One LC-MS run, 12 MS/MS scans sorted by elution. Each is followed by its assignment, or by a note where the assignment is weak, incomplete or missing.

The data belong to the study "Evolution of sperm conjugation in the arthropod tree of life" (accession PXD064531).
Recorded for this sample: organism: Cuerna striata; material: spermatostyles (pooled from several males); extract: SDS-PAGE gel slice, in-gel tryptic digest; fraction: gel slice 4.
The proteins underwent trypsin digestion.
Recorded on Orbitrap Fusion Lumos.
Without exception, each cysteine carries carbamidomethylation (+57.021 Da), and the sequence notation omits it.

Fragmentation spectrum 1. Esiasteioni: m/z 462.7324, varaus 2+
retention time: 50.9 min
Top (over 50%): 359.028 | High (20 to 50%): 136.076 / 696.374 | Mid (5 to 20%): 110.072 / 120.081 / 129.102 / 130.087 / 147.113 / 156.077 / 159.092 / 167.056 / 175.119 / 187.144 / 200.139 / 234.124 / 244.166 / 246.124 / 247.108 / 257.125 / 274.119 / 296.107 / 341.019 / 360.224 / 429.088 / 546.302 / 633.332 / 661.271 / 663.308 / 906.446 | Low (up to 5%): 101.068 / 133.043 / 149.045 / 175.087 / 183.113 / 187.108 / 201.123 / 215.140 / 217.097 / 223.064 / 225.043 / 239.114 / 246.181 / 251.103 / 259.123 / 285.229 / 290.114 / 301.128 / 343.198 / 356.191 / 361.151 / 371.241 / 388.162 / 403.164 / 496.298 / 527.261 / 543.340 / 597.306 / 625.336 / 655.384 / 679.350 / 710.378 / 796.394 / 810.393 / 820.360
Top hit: QYSWNVK
Confidence: 98%
Alternatives: none found
Elemental formula: C43H61N11O12
Precursor error: +0.1 ppm
Matched intensity: 24%
Stretches of unproven order: none
Fragment matches:
* 136.08 = imm(Y)
* 129.10 = y1-H2O+
* 633.33 = y5+
* 147.11 = y1+
* 661.27 = b5-H2O+
* 274.12 = b2-H2O+
* 130.09 = y1-NH3+
* 360.22 = y3+
* 546.30 = y4+
* 159.09 = imm(W)
* 388.16 = internal SWN
* 246.18 = y2+
* 343.20 = y3-NH3+
* 361.15 = b3-H2O+
* 796.39 = y6+

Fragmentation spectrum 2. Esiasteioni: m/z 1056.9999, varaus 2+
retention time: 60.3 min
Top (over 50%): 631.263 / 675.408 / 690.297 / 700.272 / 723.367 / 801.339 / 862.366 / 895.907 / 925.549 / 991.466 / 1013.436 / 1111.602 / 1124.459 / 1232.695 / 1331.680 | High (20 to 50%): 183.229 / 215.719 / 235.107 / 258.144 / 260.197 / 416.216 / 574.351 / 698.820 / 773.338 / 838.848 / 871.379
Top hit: YAMNTHM[+15.9949]HADHITGSGLLK
Confidence: 60%
Alternatives: YAM[+15.9949]NTHMHADHITGSGLLK, probability 25%
Fragment matches (first sequence):
* 1124.46 = b10-CH4SO+
* 675.41 = y7+
* 925.55 = y9+
* 1111.60 = y11+
* 862.37 = b16-NH3++
* 574.35 = y6+
* 235.11 = b2+
* 258.14 = internal SGL
* 260.20 = y2+

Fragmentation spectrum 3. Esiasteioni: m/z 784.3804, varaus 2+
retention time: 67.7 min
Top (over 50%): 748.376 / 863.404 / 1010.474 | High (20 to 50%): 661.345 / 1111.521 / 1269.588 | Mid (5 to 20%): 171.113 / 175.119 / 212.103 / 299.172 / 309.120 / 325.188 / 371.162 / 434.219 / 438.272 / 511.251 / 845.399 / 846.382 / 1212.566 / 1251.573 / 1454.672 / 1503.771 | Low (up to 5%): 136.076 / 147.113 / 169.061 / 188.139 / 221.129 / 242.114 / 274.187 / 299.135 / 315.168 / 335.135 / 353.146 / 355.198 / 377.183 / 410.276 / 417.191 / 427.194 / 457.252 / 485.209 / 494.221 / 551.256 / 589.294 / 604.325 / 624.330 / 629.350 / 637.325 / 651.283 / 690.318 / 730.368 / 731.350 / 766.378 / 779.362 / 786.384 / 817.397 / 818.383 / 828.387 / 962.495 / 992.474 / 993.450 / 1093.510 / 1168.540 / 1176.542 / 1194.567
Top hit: no confident match

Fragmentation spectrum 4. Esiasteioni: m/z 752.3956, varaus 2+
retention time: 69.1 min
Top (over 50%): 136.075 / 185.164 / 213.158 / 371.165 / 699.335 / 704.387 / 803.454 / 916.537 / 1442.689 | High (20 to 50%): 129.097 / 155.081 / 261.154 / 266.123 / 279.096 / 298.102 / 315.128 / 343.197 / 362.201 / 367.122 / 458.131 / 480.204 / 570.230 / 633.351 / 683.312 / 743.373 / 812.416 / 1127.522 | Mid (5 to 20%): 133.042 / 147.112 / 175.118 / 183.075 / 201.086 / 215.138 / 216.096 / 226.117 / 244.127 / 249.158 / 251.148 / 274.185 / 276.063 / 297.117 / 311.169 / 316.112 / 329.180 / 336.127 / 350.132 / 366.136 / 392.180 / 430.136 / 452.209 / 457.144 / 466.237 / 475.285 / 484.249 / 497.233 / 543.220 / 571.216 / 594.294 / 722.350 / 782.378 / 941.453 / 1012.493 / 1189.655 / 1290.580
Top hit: QADCIIVAGTLTNK
Confidence: 99%
Alternatives: none found
Elemental formula: C63H110N18O22S
Precursor error: +0.2 ppm
Matched intensity: 41%
Stretches of unproven order: Q1-D3, C4-I5, G9-T10
Fragment matches:
* 803.45 = y8+
* 704.39 = y7+
* 916.54 = y9+
* 315.13 = b3+
* 362.20 = y3+
* 633.35 = y6+
* 458.13 = b4-NH3+
* 261.15 = y2+
* 683.31 = b6-H2O+
* 343.20 = internal AGTL
* 570.23 = b5-H2O+
* 298.10 = b3-NH3+
* 133.04 = imm(C(cam))
* 571.22 = b5-NH3+
* 782.38 = b7-H2O+
* 475.29 = y4+
* 297.12 = b3-H2O+
* 244.13 = y2-NH3+
* 147.11 = y1+
* 183.08 = b2-NH3+
* 457.14 = b4-H2O+
* 329.18 = internal LTN
* 1189.66 = y11+
* 311.17 = internal LTN-H2O

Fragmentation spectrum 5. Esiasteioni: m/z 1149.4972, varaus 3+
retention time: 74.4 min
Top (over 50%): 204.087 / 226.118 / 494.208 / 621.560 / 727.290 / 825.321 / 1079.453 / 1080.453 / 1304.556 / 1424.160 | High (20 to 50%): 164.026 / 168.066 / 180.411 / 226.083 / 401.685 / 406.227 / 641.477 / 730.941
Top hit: unassigned

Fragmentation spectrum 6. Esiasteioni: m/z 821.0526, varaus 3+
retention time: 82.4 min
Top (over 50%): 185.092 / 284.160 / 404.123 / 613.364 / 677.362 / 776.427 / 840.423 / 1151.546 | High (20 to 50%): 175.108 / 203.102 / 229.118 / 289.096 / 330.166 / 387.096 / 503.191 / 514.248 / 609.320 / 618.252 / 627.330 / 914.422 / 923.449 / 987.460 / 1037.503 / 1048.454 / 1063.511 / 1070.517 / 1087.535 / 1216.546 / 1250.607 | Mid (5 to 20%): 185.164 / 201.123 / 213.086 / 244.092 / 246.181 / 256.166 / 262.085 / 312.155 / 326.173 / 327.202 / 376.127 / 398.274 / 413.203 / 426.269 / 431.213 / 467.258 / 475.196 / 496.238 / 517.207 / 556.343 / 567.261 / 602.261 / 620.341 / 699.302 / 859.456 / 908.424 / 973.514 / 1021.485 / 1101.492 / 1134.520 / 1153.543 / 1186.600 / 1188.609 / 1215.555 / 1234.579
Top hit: TTVETLCQDVVNNM[+15.9949]YGGGM[+15.9949]IVK
Confidence: 90%
Alternatives: none found
Elemental formula: C102H169N27O37S3
Precursor error: +1.0 ppm
Matched intensity: 64%
Stretches of unproven order: V3-E4, T5-D9, G17-I20, V21-K22
Fragment matches:
* 677.36 = y7+
* 404.12 = internal CQD
* 840.42 = y8+
* 613.36 = y7-CH4SO+
* 776.43 = y8-CH4SO+
* 284.16 = b3-H2O+
* 1151.55 = y11-CH4SO+
* 185.09 = b2-H2O+
* 1037.50 = y10-CH4SO+
* 203.10 = b2+
* 514.25 = b5-H2O+
* 175.11 = a2+
* 330.17 = internal TVE
* 987.46 = y9+
* 627.33 = b6-H2O+
* 1048.45 = b9+
* 503.19 = internal CQDV
* 1250.61 = y12-CH4SO+
* 475.20 = internal VNNM[+15.9949]
* 1101.49 = y10+
* 620.34 = y6+
* 517.21 = internal LCQD
* 246.18 = y2+
* 262.09 = internal GGM[+15.9949]
* 1215.56 = y11+
* 376.13 = internal NNM[+15.9949]
* 413.20 = b4-H2O+
* 312.16 = internal TVE-H2O
* 431.21 = b4+
* 556.34 = y6-CH4SO+

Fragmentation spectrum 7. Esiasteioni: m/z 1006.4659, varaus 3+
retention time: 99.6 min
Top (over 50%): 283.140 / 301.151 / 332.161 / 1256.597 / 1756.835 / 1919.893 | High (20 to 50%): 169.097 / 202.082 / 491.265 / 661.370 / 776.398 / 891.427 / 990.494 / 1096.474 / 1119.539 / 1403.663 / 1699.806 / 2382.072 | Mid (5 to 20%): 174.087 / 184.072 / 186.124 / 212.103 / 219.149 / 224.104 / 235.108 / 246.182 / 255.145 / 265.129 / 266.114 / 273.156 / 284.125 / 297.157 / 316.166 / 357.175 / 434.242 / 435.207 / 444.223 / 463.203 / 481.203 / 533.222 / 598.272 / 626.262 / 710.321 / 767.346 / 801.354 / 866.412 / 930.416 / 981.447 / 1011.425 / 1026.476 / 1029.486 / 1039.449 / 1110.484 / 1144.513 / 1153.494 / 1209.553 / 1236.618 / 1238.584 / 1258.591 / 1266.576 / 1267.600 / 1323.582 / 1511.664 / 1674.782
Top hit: NSVFSTPAYMYGPAQFHEVDDGIGGMVK
Confidence: 99%
Alternatives: none found
Elemental formula: C135H197N33O42S2
Precursor error: +0.8 ppm
Matched intensity: 74%
Stretches of unproven order: N1-S2, F4-T6, P7-M10, P13-Q15, G22-I23, G25-M26, V27-K28
Fragment matches:
* 1756.84 = y17+
* 301.15 = b3+
* 332.16 = internal PAY
* 1256.60 = y12+
* 283.14 = b3-H2O+
* 1919.89 = y18+
* 661.37 = y7+
* 202.08 = b2+
* 1699.81 = y16+
* 1403.66 = y13+
* 776.40 = y8+
* 1119.54 = y11+
* 491.27 = y5+
* 990.49 = y10+
* 169.10 = internal PA
* 891.43 = y9+
* 2382.07 = y22+
* 463.20 = internal PAYM
* 184.07 = b2-H2O+
* 174.09 = a2+
* 284.13 = b3-NH3+
* 626.26 = internal PAYMY
* 297.16 = internal PAQ
* 246.18 = y2+
* 273.16 = a3+
* 235.11 = internal FS
* 1238.58 = y12-H2O+
* 434.24 = y4+
* 481.20 = internal HEVD
* 357.18 = internal STPA
* 444.22 = internal PAQF
* 710.32 = internal PAQFHE

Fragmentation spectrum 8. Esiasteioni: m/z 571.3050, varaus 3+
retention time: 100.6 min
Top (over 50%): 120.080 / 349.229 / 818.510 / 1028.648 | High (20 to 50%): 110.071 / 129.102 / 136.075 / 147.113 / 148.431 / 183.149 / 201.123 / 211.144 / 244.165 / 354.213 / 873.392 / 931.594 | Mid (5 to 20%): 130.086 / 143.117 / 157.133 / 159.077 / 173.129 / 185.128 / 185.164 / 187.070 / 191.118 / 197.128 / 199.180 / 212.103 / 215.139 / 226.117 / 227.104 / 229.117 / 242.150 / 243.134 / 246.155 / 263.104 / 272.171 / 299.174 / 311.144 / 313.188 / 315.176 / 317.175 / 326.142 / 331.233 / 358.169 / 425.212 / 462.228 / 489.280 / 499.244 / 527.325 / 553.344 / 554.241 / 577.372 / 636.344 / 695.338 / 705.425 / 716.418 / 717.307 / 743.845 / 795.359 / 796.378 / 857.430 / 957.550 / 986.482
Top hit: unknown
Several fragments fit a peptide of similar m/z: LPILQFVAIK, 2+, precursor 571.37. Ions: y1+ 147.11, b2+ 211.14, y3+ 331.23, y5+ 577.37, y6+ 705.43, y7+ 818.51, y8+ 931.59, y9+ 1028.65

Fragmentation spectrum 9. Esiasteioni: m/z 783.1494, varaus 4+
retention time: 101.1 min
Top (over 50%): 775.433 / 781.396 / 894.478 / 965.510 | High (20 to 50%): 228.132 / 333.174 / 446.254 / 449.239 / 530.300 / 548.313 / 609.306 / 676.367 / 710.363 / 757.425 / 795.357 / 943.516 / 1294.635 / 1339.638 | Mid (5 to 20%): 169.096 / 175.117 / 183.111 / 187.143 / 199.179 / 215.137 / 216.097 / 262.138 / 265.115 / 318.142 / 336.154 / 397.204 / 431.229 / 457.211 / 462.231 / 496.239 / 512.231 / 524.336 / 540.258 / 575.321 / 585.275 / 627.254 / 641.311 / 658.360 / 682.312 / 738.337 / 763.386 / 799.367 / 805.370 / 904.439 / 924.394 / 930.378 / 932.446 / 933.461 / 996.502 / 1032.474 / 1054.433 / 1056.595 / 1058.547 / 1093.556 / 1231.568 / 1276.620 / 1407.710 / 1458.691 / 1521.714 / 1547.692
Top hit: INPLHTVPAIDDDGYTLGGSQAIATYLADK
Confidence: 90%
Alternatives: none found
Elemental formula: C139H217N35O47
Precursor error: +0.6 ppm
Matched intensity: 57%
Stretches of unproven order: I1-N2, P3-H5, P8-A9, D11-G14, Y15-T16, G18-Q21, T25-Y26, D29-K30
Fragment matches:
* 781.40 = y7+
* 894.48 = y8+
* 965.51 = y9+
* 775.43 = b7+
* 757.43 = b7-H2O+
* 710.36 = y6+
* 1294.64 = y13+
* 446.25 = y4+
* 333.17 = y3+
* 943.52 = b9+
* 228.13 = b2+
* 548.31 = internal PLHTV
* 676.37 = b6+
* 658.36 = b6-H2O+
* 627.25 = internal PAIDDD
* 1458.69 = b14+
* 262.14 = y2+
* 397.20 = internal PAID
* 1276.62 = y13-H2O+
* 575.32 = b5+
* 763.39 = y7-H2O+
* 512.23 = internal PAIDD
* 1407.71 = y14+
* 1056.60 = b10+

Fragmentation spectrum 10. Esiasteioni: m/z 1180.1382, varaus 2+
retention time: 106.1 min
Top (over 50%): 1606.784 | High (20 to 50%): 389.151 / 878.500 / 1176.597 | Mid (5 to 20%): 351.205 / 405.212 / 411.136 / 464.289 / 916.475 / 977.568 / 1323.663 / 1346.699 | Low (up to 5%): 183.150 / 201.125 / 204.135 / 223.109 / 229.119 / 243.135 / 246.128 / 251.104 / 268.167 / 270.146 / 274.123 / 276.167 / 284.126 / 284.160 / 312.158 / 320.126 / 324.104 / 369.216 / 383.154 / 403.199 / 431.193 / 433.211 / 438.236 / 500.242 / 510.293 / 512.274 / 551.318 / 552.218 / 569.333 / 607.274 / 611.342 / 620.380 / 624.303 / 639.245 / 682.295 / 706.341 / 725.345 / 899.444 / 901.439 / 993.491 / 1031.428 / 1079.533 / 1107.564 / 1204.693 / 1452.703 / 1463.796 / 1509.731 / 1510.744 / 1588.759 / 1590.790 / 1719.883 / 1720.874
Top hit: GLVENQLAACVNIVPGITSIYK
Confidence: 90%
Alternatives: none found
Elemental formula: C105H175N27O32S
Precursor error: +0.1 ppm
Matched intensity: 14%
Stretches of unproven order: G1-A9, C10-V11, N12-I13, P15-I17, S19-K22
Fragment matches:
* 878.50 = y8+
* 977.57 = y9+
* 611.34 = y5+
* 510.29 = y4+
* 624.30 = b6-NH3+
* 1204.69 = y11+
* 1463.80 = y13+
Further peaks fit a co-eluting peptide: SYCLDIPGEFPYPIVSDETR, 2+, precursor 1179.55. Ions: b2+ 251.10, y2+ 276.17, y3+ 405.21, b3+ 411.14, y5+ 607.27, b5+ 639.25, y6+ 706.34, y8+ 916.48, y9+ 1079.53, y10+ 1176.60, y11+ 1323.66, y12+ 1452.70, y13+ 1509.73, y14+ 1606.78

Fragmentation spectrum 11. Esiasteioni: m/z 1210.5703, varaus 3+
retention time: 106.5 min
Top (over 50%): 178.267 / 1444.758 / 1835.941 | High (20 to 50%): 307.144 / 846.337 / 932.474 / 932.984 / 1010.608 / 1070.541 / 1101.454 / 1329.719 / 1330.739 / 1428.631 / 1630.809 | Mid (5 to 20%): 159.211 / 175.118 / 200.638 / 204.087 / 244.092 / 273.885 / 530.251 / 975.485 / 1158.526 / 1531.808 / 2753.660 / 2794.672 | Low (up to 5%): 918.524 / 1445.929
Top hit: RPFGVGLLVAGFDDQGPHIYQTCPSANFYDCK
Confidence: 90%
Alternatives: none found
Elemental formula: C163H237N43O48S2
Precursor error: +0.6 ppm
Matched intensity: 46%
Stretches of unproven order: P2-A10, G11-D13, Q15-H18, I19-Y20, Q21-C23, P24-A26, N27-D30, C31-K32
Fragment matches:
* 1444.76 = b14+
* 1101.45 = y9+
* 1329.72 = b13+
* 932.47 = b18++
* 307.14 = y2+
* 1070.54 = b20++
* 1010.61 = b10+
* 846.34 = y6+
* 1158.53 = y31+++
* 244.09 = internal DQ

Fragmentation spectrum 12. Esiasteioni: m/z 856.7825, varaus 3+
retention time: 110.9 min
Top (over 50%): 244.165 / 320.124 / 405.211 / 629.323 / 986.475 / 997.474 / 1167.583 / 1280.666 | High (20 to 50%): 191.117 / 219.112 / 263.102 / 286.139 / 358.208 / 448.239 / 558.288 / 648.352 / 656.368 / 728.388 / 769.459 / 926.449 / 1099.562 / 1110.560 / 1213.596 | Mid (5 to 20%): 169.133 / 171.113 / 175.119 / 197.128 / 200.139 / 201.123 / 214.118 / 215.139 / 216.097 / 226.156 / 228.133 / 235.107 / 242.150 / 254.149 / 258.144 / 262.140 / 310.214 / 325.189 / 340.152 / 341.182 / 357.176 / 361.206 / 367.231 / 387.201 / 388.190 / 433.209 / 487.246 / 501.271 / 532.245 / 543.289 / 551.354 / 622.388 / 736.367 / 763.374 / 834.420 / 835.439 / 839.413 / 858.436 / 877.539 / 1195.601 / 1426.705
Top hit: unknown
Several fragments fit a peptide of similar m/z: FDGILGLAYDSISVDK, 2+, precursor 856.94. Ions: y2+ 262.14, b2+ 263.10, b3+ 320.12, y3+ 361.21, b4+ 433.21, y4+ 448.24, y6+ 648.35, y8+ 926.45, y11+ 1167.58, y12+ 1280.67